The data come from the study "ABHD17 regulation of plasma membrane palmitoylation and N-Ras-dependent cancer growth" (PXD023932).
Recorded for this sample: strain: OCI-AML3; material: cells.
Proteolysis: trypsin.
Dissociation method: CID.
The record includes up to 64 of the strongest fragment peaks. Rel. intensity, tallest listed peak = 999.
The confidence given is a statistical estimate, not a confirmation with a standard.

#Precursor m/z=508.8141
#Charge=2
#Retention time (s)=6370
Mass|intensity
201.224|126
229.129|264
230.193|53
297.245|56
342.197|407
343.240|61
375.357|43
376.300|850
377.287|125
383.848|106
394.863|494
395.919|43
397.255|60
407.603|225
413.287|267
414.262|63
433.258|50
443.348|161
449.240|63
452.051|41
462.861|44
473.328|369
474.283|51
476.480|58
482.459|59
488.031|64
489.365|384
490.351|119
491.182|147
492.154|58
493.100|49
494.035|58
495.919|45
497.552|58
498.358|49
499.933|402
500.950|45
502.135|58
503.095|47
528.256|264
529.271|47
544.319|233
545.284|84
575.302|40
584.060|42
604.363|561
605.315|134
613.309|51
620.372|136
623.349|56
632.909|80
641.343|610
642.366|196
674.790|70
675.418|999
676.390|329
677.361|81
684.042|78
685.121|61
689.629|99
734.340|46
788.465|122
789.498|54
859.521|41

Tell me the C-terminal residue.
Lysine, i.e. K.

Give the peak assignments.
489.365 (y2 +LK[TMT6plex]), 604.363 (y3 +D), 675.418 (y4 +A), 342.197 (b3 +DLI), 528.256 (b5 +AD), 641.343 (b6 +L), 623.349 (b6-H2O)

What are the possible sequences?
* DLIADLK[TMT6plex]	firm

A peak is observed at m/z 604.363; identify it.
The ion y3 gives the peak at m/z 604.363; it corresponds to the last 3 residues (DLK), charge 1+.

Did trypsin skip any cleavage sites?
The peptide contains none.

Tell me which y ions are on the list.
y2, y3 and y4.

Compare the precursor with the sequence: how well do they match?
Calculated m/z 508.8131 implies an error of +2.0 ppm.